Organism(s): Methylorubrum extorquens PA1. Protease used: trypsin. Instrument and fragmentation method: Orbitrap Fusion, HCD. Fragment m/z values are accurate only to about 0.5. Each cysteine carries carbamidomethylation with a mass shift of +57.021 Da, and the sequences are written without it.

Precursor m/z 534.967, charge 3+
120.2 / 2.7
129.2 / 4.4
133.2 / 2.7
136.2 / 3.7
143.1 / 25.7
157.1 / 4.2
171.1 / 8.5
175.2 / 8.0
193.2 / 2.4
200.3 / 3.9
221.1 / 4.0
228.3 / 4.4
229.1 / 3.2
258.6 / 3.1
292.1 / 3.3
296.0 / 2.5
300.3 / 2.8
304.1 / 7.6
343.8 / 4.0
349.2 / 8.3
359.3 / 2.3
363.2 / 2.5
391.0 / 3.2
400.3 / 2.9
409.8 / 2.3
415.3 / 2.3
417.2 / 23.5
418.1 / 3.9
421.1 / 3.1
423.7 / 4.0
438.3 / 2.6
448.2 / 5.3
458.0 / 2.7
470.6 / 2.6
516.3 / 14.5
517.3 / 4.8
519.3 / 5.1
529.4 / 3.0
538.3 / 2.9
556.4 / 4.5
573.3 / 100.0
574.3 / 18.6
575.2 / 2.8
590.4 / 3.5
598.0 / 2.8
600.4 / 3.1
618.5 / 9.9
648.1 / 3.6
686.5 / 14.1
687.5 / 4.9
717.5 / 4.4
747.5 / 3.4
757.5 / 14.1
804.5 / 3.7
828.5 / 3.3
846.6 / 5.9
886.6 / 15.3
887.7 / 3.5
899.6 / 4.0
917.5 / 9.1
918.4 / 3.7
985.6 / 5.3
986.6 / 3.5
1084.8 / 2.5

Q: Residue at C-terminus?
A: Arginine (R).

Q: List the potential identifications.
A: GIGYQVVEALGVLER
Chance of being right: 0.99
Also possible: none close

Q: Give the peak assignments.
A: {"175.2": "y1 +R", "304.1": "y2 +E", "417.2": "y3 +L", "516.3": "y4 +V", "573.3": "y5 +G", "686.5": "y6 +L", "757.5": "y7 +A", "886.6": "y8 +E", "985.6": "y9 +V", "1084.8": "y10 +V", "171.1": "b2 +GI", "228.3": "b3 +G", "519.3": "b5 +YQ", "618.5": "b6 +V", "717.5": "b7 +V", "359.3": "b7++", "846.6": "b8 +E", "917.5": "b9 +A", "157.1": "y1-H2O", "556.4": "y5-NH3", "600.4": "b6-H2O", "828.5": "b8-H2O", "143.1": "a2", "136.2": "immonium Y", "418.1": "y3 isotope", "517.3": "y4 isotope", "574.3": "y5 isotope", "687.5": "y6 isotope", "887.7": "y8 isotope", "918.4": "b9 isotope", "986.6": "y9 isotope"}

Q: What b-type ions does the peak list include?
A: b2, b3, b5, b6, b7, b8 and b9.

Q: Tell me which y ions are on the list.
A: y1, y2, y3, y4, y5, y6, y7, y8, y9 and y10.

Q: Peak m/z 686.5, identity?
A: That peak, m/z 686.5, is y6: the last 6 residues (LGVLER), charge 1+.

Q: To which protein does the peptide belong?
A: Helicase (KEC54_25305, A0AAX3WGI2), residues 639 to 653 (not unique: other genes encoding it, 1).